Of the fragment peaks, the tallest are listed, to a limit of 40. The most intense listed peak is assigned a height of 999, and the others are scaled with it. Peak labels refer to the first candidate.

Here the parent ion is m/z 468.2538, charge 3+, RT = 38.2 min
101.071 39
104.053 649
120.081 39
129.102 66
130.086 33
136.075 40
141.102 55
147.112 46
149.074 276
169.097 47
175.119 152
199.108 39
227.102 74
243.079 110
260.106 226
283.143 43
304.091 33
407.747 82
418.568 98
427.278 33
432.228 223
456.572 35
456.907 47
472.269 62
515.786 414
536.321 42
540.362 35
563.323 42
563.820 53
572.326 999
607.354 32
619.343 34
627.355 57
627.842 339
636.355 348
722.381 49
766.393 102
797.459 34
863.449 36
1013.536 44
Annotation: 175.119 is y1 | 407.747 is y6++ | 472.269 is y7++ | 515.786 is y8++ | 572.326 is y9++ | 636.355 is y10++ | 260.106 is b2 | 427.278 is y3-NH3 | 540.362 is y4-NH3 | 797.459 is y6-NH3 | 1013.536 is y8-NH3 | 563.323 is y9-H2O++ | 627.355 is y10-H2O++ | 627.842 is y10-NH3++ | 243.079 is b2-NH3 | 101.071 is imm(Q) | 104.053 is imm(M) | 563.820 is y9-H2O++ isotope
Assignment: MQLSEQELIRR 0.70; alternatively MQLSEQEIIRR 0.25
Mass alone cannot separate the I and L versions.

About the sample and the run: The sample analysed here came from Maribacter sp. MAR_2009_72. Sample details: strain: MAR_2009_72 (DSM 29384); material: cells; medium: HaHa_100V with 0.3 g/L casamino acids; treatment: galactose; dose: 2 g/L; time: harvest at OD600 0.25. The protease used was trypsin. Spectra from Q Exactive HF, fragmentation method HCD.